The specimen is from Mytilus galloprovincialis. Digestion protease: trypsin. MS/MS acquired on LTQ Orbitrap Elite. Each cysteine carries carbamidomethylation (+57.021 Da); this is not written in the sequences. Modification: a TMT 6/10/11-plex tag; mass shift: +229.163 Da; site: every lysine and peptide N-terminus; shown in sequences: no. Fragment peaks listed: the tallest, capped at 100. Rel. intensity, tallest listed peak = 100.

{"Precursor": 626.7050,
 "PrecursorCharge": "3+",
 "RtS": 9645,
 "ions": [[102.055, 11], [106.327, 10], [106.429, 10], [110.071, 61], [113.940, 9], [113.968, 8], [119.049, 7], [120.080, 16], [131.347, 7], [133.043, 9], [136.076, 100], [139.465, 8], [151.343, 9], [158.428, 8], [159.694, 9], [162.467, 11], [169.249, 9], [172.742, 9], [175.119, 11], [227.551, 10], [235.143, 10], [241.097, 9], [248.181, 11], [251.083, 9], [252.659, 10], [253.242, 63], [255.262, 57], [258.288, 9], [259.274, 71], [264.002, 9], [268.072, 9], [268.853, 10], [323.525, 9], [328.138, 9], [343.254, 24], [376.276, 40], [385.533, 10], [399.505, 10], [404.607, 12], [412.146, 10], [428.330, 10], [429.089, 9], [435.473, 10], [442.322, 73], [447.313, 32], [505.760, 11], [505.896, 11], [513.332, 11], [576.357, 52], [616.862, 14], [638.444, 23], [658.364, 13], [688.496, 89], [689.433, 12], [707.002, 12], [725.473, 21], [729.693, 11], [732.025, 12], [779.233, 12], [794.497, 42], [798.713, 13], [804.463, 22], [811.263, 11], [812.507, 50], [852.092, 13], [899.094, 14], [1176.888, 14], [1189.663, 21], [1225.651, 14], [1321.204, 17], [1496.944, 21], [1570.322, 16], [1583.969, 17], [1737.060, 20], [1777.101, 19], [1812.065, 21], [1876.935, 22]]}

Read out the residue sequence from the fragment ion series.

Precursor m/z 626.7050 at 3+ works out to 1877.093 Da neutral mass.

y fragments, read from the C-terminus, starting with one water and one proton (19.018):
y1 376.276: +357.258 = K(+229.16)
y2 447.313: +71.037 = A
y3 576.357: +129.044 = E
y4 689.433: +113.076 = L/I
y5 804.463: +115.030 = D
End of the y ladder to MH+: 1073.64 = a stretch of undetermined residues

We read the b series from the N-terminus, starting from a proton (1.007):
b1 343.254: +342.247 = L/I with the terminal +229.16
b2 442.322: +99.068 = V
b4 638.444: +196.122 = a gap that could be P + V
b5 725.473: +87.029 = S
b6 812.507: +87.034 = S
b? 1189.663: +377.156 = a stretch of undetermined residues

Given the precursor mass, the b ion at 812.507 and the y ion at 804.463 break bonds that are 262.14 apart: a gap that could be V + Y

These steps get as far as LV[196.122 Da]SS[262.14 Da]DLEAK, leaving the gaps open. I and L are not distinguished.

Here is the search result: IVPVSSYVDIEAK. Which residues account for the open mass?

- PV: calculated 196.121, observed 196.122
- YV: calculated 262.132, observed 262.14
Total: 1877.092 Da calculated, 1877.093 Da from the precursor.

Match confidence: high
Annotation:
102.06  Imm-E
136.08  Imm-Y
343.25  b1
376.28  y1
442.32  b2
447.31  y2
576.36  y3
638.44  b4
689.43  y4
725.47  b5
794.50  b6-H2O
804.46  y5
812.51  b6
1189.66  b9